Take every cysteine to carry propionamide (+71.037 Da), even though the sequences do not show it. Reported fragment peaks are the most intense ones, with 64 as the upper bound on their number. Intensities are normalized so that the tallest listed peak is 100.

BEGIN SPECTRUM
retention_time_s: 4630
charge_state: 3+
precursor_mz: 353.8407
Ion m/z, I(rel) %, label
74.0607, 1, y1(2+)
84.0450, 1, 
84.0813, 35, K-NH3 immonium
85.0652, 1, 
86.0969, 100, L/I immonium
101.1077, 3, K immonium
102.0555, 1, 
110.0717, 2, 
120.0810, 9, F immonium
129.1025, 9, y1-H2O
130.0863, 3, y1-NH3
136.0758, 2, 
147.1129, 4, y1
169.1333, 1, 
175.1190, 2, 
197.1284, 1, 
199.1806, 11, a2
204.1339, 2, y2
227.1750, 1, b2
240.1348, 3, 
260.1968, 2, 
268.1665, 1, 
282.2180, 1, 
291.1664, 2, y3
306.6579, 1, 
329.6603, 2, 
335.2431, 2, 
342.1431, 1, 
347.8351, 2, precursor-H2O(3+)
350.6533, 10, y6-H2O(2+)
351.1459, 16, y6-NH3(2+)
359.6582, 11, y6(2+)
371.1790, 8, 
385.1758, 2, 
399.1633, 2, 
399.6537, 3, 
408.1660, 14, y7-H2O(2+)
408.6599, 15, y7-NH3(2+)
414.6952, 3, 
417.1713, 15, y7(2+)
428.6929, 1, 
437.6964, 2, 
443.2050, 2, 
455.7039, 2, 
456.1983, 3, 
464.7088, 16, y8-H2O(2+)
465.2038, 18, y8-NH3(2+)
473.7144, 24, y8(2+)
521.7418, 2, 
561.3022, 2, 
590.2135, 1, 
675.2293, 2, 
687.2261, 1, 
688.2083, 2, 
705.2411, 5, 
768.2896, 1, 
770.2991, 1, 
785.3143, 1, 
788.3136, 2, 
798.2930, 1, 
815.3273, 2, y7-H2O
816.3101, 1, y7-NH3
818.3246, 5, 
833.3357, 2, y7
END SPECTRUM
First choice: LIDFLESGK and a calcium ion in place of two protons (+37.947 Da), position not fixed by the fragments 0.90
Source protein: Probable ATP-dependent RNA helicase DDX17 (DDX17, Q92841)
Location: 305-313
Protein's organism: Homo sapiens
Neutral mass: 1058.500 Da

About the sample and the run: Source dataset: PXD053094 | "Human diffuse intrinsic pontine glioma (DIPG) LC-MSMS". Source organism: Homo sapiens. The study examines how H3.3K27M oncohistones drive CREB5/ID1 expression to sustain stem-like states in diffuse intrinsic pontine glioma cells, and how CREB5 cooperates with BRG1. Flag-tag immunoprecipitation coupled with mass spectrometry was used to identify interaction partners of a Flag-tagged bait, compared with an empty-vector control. Sample details: material: anti-Flag immunoprecipitate from whole-cell lysate; extract: Flag affinity pull-down, SDS-PAGE gel bands. Proteolysis: trypsin. Instrument used: Q Exactive HF. Fragmentation used: HCD.